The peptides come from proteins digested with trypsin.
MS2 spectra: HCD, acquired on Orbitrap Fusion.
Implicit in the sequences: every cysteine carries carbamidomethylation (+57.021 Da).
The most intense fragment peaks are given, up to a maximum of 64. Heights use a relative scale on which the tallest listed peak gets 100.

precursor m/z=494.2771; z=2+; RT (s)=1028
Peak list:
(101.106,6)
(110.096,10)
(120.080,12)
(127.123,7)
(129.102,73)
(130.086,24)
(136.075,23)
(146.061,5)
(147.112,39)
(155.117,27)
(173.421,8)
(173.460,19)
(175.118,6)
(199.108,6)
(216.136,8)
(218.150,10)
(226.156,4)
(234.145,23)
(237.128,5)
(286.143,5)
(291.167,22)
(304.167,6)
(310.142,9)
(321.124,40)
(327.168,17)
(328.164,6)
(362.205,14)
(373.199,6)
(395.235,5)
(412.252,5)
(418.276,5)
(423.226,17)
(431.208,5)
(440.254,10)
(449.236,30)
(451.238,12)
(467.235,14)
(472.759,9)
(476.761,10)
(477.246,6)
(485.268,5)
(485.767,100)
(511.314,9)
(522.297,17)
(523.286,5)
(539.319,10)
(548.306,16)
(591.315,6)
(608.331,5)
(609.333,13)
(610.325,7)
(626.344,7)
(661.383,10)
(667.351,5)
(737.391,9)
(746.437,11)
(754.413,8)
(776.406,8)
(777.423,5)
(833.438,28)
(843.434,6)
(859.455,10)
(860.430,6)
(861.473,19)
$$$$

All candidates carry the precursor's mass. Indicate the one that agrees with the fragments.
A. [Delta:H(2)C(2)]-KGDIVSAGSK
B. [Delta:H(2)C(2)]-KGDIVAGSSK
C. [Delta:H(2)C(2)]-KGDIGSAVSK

A
Totals of matched b and y ions: 15 for A, 12 for B and 10 for C.

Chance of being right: 0.90
Peak annotations: imm(K) (101.11), a1 (127.12), y1-H2O (129.10), y1-NH3 (130.09), y1 (147.11), b1 (155.12), y2-H2O (216.14), y2 (234.15), y3 (291.17), b3-NH3 (310.14), b3 (327.17), y4 (362.21), b4-NH3 (423.23), b4 (440.25), y5 (449.24), precursor-H2O^2 (485.27), precursor-NH3^2 (485.77), b5-NH3 (522.30), b5 (539.32), y6 (548.31), b6-H2O (608.33), b6-NH3 (609.33), b6 (626.34), y7 (661.38), b8-NH3 (737.39), b8 (754.41), y8 (776.41), y9 (833.44)